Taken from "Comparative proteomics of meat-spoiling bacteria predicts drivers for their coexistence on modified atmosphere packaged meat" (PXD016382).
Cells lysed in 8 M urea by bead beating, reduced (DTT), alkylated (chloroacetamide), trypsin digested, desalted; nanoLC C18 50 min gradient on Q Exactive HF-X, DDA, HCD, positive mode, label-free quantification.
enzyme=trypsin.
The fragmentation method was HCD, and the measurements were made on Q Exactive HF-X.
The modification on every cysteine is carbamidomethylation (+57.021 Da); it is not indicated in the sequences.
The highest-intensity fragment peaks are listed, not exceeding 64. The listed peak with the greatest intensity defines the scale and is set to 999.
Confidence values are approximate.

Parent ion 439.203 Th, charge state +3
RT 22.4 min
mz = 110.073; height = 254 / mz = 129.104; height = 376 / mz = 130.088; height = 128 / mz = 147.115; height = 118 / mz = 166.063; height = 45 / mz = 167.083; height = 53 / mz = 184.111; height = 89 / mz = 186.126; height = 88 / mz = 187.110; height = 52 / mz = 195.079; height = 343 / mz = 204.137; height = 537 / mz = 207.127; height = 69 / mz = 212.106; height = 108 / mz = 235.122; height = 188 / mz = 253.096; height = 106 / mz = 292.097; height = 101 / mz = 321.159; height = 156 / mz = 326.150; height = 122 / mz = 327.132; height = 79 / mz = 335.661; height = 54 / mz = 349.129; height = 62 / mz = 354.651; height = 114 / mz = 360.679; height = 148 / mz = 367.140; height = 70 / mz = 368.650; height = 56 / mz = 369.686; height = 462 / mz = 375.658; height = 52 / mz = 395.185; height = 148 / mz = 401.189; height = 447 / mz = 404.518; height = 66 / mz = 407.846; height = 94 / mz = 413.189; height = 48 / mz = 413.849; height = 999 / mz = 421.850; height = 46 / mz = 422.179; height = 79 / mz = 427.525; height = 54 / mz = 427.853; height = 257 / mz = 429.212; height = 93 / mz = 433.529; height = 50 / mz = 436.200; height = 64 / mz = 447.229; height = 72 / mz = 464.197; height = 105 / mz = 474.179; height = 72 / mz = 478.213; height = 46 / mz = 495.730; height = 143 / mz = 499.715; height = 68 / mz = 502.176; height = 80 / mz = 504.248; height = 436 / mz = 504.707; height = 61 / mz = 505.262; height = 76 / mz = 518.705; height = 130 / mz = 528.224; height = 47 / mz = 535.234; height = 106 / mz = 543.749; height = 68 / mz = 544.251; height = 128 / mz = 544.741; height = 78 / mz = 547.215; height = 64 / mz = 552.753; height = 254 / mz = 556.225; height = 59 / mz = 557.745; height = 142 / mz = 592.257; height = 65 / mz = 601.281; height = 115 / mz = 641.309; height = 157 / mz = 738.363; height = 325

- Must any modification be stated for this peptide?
  None.

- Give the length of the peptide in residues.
  It contains 13 residues.

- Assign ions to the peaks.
  immonium H (110.073), y1-H2O (129.104), y1-NH3 (130.088), y1 (147.115), a2 (184.111), y2-H2O (186.126), y2-NH3 (187.110), b2-NH3 (195.079), y2 (204.137), int. HP-CO (207.127), b2 (212.106), int. HP (235.122), int. DH (253.096), y7^2+ (321.159), b3 (326.150), int. PND (327.132), y8-H2O^2+ (360.679), int. NDH (367.140), y8^2+ (369.686), y12^3+ (401.189), y5-H2O (429.212), precursor-NH3^3+ (433.529), y5 (447.229), int. PNDH (464.197), y10^2+ (495.730), y6 (504.248), int. PHGGGE (535.234), y11-H2O^2+ (543.749), y11^2+ (552.753), y12^2+ (601.281), y7 (641.309), y8 (738.363)

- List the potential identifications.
  NPNDHPHGGGEGK
Probability: 99%